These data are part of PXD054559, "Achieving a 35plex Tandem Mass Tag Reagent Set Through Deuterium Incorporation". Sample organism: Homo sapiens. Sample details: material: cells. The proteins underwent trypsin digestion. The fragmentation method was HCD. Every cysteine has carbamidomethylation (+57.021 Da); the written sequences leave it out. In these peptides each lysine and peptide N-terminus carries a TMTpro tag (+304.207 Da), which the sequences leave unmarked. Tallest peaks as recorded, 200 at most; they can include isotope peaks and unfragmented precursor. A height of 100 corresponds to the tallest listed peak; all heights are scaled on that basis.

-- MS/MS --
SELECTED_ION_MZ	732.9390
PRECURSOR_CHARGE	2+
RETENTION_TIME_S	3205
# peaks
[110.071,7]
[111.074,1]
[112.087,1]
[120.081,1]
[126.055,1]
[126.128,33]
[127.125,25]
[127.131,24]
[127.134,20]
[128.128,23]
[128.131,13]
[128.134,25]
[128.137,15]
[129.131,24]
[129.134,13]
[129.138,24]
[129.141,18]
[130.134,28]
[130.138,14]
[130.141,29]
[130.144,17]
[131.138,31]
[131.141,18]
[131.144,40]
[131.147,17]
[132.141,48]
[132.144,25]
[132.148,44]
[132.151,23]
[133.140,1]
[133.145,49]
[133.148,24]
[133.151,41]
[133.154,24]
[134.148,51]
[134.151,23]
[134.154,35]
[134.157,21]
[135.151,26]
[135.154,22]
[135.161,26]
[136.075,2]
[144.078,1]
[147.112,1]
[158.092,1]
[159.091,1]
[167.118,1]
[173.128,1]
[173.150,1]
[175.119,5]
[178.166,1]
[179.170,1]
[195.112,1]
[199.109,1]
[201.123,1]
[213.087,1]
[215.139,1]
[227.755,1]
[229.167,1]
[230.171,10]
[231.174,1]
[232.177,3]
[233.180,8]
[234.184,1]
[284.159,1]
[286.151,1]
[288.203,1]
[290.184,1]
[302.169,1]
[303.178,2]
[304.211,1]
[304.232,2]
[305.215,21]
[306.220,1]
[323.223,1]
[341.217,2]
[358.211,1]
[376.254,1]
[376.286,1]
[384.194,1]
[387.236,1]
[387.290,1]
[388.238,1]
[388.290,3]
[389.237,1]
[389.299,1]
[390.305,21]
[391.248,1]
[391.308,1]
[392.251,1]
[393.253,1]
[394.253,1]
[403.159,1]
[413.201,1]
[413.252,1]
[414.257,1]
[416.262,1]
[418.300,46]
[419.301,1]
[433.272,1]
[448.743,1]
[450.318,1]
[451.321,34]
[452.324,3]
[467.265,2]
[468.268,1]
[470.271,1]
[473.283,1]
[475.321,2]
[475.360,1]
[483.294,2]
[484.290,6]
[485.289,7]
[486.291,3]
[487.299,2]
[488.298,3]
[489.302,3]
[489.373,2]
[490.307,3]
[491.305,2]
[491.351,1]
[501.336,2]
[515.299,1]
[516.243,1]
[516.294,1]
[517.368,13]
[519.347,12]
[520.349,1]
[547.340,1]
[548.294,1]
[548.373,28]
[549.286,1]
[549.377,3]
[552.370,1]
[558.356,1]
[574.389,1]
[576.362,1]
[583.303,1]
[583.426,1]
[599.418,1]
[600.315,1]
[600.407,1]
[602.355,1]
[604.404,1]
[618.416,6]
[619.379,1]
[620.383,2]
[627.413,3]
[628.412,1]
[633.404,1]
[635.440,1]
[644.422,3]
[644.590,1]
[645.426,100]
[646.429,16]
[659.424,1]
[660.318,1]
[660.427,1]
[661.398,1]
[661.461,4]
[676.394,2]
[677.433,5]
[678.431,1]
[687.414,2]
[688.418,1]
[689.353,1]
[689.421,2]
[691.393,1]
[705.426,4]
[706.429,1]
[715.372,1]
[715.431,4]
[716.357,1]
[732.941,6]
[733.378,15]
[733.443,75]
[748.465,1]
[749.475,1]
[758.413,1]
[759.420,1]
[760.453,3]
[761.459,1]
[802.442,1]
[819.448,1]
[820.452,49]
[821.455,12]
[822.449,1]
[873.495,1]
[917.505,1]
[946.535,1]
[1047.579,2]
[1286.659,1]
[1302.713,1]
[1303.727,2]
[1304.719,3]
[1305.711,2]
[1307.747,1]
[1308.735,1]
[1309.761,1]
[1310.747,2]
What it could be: {"ITWDPPK": "50%", "LTWDPPK": "50%"}
The I/L forms fit the peaks equally well.
Neutral mass: 1463.863 Da
Peak annotations (first sequence):
| m/z | ion |
|---|---|
| 126.128 | reporter |
| 127.125 | reporter |
| 127.131 | reporter |
| 127.134 | reporter |
| 128.128 | reporter |
| 128.131 | reporter |
| 128.134 | reporter |
| 128.137 | reporter |
| 129.131 | reporter |
| 129.134 | reporter |
| 129.138 | reporter |
| 129.141 | reporter |
| 130.134 | reporter |
| 130.138 | reporter |
| 130.141 | reporter |
| 130.144 | reporter |
| 131.138 | reporter |
| 131.141 | reporter |
| 131.144 | reporter |
| 131.147 | reporter |
| 132.141 | reporter |
| 132.144 | reporter |
| 132.148 | reporter |
| 132.151 | reporter |
| 133.140 | reporter |
| 133.145 | reporter |
| 133.148 | reporter |
| 133.151 | reporter |
| 133.154 | reporter |
| 134.148 | reporter |
| 134.151 | reporter |
| 134.154 | reporter |
| 134.157 | reporter |
| 135.151 | reporter |
| 135.154 | reporter |
| 135.161 | reporter |
| 159.091 | immonium W |
| 167.118 | internal PP-CO |
| 195.112 | internal PP |
| 213.087 | internal DP |
| 305.215 | cleaved tag |
| 306.220 | cleaved tag+i |
| 390.305 | a1 |
| 391.308 | a1+i |
| 403.159 | internal TWD |
| 418.300 | b1 |
| 419.301 | b1+i |
| 451.321 | y1 |
| 452.324 | y1+i |
| 491.351 | a2 |
| 501.336 | b2-H2O |
| 519.347 | b2 |
| 520.349 | b2+i |
| 548.373 | y2 |
| 549.377 | y2+i |
| 627.413 | y3-H2O |
| 628.412 | y3-H2O+i |
| 645.426 | y3 |
| 646.429 | y3+i |
| 677.433 | a3 |
| 678.431 | a3+i |
| 687.414 | b3-H2O |
| 688.418 | b3-H2O+i |
| 705.426 | b3 |
| 706.429 | b3+i |
| 732.941 | parent^2 |
| 760.453 | y4 |
| 761.459 | y4+i |
| 802.442 | b4-H2O |
| 820.452 | b4 |
| 821.455 | b4+i |
| 917.505 | b5 |
| 946.535 | y5 |
| 1047.579 | y6 |